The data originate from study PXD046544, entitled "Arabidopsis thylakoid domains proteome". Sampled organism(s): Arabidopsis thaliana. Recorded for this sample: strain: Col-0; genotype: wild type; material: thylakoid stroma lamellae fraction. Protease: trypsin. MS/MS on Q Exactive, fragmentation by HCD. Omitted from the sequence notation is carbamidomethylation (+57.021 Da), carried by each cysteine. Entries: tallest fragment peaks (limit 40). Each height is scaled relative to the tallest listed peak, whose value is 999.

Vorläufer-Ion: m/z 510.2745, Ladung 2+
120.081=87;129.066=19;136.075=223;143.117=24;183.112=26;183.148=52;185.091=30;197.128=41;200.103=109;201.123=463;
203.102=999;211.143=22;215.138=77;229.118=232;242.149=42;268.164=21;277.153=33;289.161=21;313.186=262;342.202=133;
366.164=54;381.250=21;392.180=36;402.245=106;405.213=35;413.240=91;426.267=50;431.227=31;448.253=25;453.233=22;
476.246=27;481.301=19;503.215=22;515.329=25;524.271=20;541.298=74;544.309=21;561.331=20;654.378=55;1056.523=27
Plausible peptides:
#1 DLLAQLYPS (0.99)
Mods: none | Calculated monoisotopic mass: 1018.5335 Da | Mass error: +0.9 ppm | Share of listed intensity explained: 79% | Cleavages seen: 6 of 8 | Observed mass: 1018.534 Da | Specificity: one end was not made by the enzyme | Residues whose order the peaks leave open: D1-L2, P8-S9
Peak annotations: 203.102 (y2), 201.123 (a2), 313.186 (int LAQ), 229.118 (b2), 136.075 (immonium Y), 342.202 (b3), 200.103 (int AQ), 413.240 (b4), 541.298 (b5), 654.378 (b6), 366.164 (y3), 426.267 (int LLAQ), 242.149 (int QL), 405.213 (int QLY), 277.153 (int LY), 185.091 (y2-H2O), 476.246 (int AQLY), 524.271 (b5-NH3)